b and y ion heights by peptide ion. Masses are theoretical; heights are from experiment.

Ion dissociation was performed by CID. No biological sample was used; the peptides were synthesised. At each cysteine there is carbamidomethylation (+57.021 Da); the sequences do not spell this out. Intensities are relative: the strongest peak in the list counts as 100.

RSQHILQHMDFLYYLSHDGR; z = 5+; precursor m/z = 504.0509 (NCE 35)
416.21 100 = b10+++, 693.33 66 = y11++, 632.30 63 = y15+++, 635.81 57 = y10++, 571.26 49 = y5, 835.42 47 = b13++, 753.89 47 = b12++, 697.34 36 = b11++, 484.23 32 = y4, 670.00 30 = y16+++,
242.62 29 = y4++, 509.26 28 = b4, 684.34 28 = y6, 232.14 26 = y2, 424.21 24 = y7++, 424.21 24 = y10+++, 311.67 20 = b5++, 255.13 19 = b4++, 334.19 18 = b8+++, 432.25 17 = b7++,
347.17 15 = y3, 286.13 15 = y5++, 827.38 15 = y13++, 623.81 14 = b10++, 758.85 14 = y12++, 916.95 13 = b14++, 562.28 13 = y9++, 863.48 13 = b7, 372.20 12 = b3, 342.67 11 = y6++,
847.41 11 = y7, 551.92 11 = y13+++, 377.87 9 = b9+++, 622.34 7 = b5, 735.43 7 = b6, 368.22 6 = b6++, 557.28 6 = b13+++, 1010.47 4 = y8, 611.63 4 = b14+++, 462.55 3 = y11+++,
337.49 3 = y8+++, 678.34 3 = b16+++, 649.33 3 = b15+++, 566.30 2 = b9++, 244.14 2 = b2, 375.19 2 = y9+++, 594.61 2 = y14+++, 208.12 2 = b5+++, 175.12 2 = y1, 715.68 1 = y17+++,
891.41 1 = y14++, 781.38 1 = b19+++, 762.37 1 = b18+++, 465.23 1 = b11+++, 973.49 1 = b15++, 1123.55 1 = y9, 174.09 1 = y3++, 947.95 1 = y15++, 283.14 1 = y7+++, 787.38 1 = y19+++,
1000.54 1 = b8, 1246.61 1 = b10, 162.08 1 = y4+++, 1385.65 1 = y11, 191.09 1 = y5+++, 1171.56 1 = b19++, 1516.69 1 = y12, 170.42 1 = b4+++, 1131.58 1 = b9, 1004.49 1 = y16++

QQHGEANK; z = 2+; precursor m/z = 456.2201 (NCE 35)
765.33 100 = b7, 651.28 54 = b6, 261.16 32 = y2, 147.11 9 = y1, 226.11 5 = b4++, 326.15 3 = b6++, 392.19 3 = y7++, 394.18 1 = b3, 231.12 1 = y4++, 783.37 1 = y7,
257.12 1 = b2, 655.32 1 = y6, 332.19 1 = y3, 451.20 1 = b4, 518.26 1 = y5

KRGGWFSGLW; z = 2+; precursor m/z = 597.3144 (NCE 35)
342.22 100 = b3, 495.27 14 = b9++, 989.53 4 = b9, 732.39 3 = b6, 205.10 2 = y1, 876.45 1 = b8, 585.33 1 = b5, 819.43 1 = b7, 318.18 1 = y2, 410.22 1 = b7++,
285.20 1 = b2, 462.23 1 = y4, 1065.53 1 = y9, 366.70 1 = b6++, 399.25 1 = b4, 375.20 1 = y3, 293.17 1 = b5++, 909.43 1 = y8, 609.30 1 = y5, 795.38 1 = y6,
533.27 1 = y9++, 852.40 1 = y7

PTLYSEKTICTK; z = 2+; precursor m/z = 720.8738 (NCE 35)
621.82 100 = y10++, 622.32 100 = y5, 966.49 81 = y8, 1129.56 57 = y9, 672.35 47 = y11++, 750.42 28 = y6, 879.46 24 = y7, 1242.64 21 = y10, 408.19 20 = y3, 819.42 17 = b7,
1033.56 17 = b9, 691.33 15 = b6, 565.28 14 = y9++, 521.28 14 = y4, 1193.59 14 = b10, 475.26 12 = b4, 1294.63 10 = b11, 920.47 9 = b8, 312.19 8 = b3, 483.75 7 = y8++,
248.16 4 = y2, 517.28 4 = b9++, 562.29 3 = b5, 647.82 3 = b11++, 1343.69 3 = y11, 440.23 2 = y7++, 597.30 2 = b10++, 410.22 1 = b7++

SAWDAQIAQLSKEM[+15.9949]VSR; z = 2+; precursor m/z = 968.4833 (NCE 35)
1164.60 100 = y10, 738.90 73 = y13++, 852.42 58 = y7, 1093.57 41 = y9, 1277.69 38 = y11, 889.45 36 = y15++, 788.38 31 = b14++, 772.36 26 = b7, 1084.54 20 = b10, 659.28 18 = b6,
765.39 17 = y6, 637.30 17 = y5, 1428.71 16 = b13, 843.40 14 = b8, 1405.75 14 = y12, 531.22 13 = b5, 796.41 11 = y14++, 508.25 10 = y4, 639.35 10 = y11++, 881.43 9 = b16++,
1171.57 7 = b11, 460.18 6 = b4, 1476.78 6 = y13, 1674.82 5 = b15, 703.38 4 = y12++, 345.16 4 = b3, 1575.75 4 = b14, 361.22 4 = y3, 1299.67 3 = b12, 1591.81 3 = y14,
582.81 3 = y10++, 1761.85 3 = b16, 971.46 2 = b9, 714.86 2 = b13++, 483.26 1 = y8++, 547.29 1 = y9++, 650.34 1 = b12++, 1777.89 1 = y15

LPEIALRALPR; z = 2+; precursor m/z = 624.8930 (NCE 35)
455.30 100 = y8++, 568.35 53 = y10++, 977.61 41 = b9, 456.29 31 = y4, 864.53 23 = b8, 340.19 20 = b3, 519.82 19 = y9++, 272.17 18 = y2, 1074.67 11 = b10, 793.49 11 = b7,
385.26 7 = y3, 524.31 7 = b5, 796.52 6 = y7, 211.14 4 = b2, 453.27 4 = b4, 398.76 4 = y7++, 725.48 3 = y6, 432.77 3 = b8++, 1038.64 3 = y9, 612.39 3 = y5,
637.39 3 = b6, 909.60 2 = y8, 489.31 2 = b9++, 537.84 2 = b10++, 397.25 1 = b7++, 1135.69 1 = y10, 363.24 1 = y6++, 175.12 1 = y1